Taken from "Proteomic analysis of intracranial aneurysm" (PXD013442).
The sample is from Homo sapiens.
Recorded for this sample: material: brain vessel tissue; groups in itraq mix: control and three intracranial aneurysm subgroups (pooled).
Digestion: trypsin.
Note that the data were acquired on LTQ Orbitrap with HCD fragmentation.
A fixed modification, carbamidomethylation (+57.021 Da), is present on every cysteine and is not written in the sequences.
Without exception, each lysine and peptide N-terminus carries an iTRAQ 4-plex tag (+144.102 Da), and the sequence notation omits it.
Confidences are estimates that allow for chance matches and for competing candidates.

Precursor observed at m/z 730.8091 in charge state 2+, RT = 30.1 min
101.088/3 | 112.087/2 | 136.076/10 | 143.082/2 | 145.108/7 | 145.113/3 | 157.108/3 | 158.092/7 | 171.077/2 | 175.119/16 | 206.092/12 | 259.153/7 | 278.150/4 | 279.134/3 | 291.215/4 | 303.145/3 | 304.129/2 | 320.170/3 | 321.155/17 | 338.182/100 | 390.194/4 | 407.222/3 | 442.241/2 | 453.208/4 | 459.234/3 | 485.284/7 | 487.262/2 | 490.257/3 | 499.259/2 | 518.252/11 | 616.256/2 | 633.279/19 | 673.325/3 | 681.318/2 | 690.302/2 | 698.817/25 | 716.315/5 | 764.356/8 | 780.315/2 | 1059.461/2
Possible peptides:
#1 NMQDM(ox)VEDYR | 90%
Elemental formula: C56[13C]3H93N16[15N]O22S2; Mass error: -10.7 ppm; Cleavages seen: 8 of 9; From protein: Keratin, type II cytoskeletal 1 (KRT1, P04264); Location: 258-267; Organism: Homo sapiens; Neutral mass: 1459.604 Da
Peak identities:
101.088/3 ? | 112.087/2 imm(R-NH3) | 136.076/10 imm(Y) | 143.082/2 ? | 145.108/7 tag ion | 145.113/3 ? | 157.108/3 y1-H2O+ | 158.092/7 y1-NH3+ | 171.077/2 ? | 175.119/16 y1+ | 206.092/12 ? | 259.153/7 b1+ | 278.150/4 ? | 279.134/3 ? | 291.215/4 ? | 303.145/3 ? | 304.129/2 ? | 320.170/3 y2-H2O+ | 321.155/17 y2-NH3+ | 338.182/100 y2+ | 390.194/4 b2+ | 407.222/3 ? | 442.241/2 ? | 453.208/4 y3+ | 459.234/3 ? | 485.284/7 ? | 487.262/2 ? | 490.257/3 a3+ | 499.259/2 ? | 518.252/11 b3+ | 616.256/2 b4-NH3+ | 633.279/19 b4+ | 673.325/3 ? | 681.318/2 y5+ | 690.302/2 ? | 698.817/25 p-CH4SO++ | 716.315/5 b5-CH4SO+ | 764.356/8 y6-CH4SO+ | 780.315/2 b5+ | 1059.461/2 b8-CH4SO+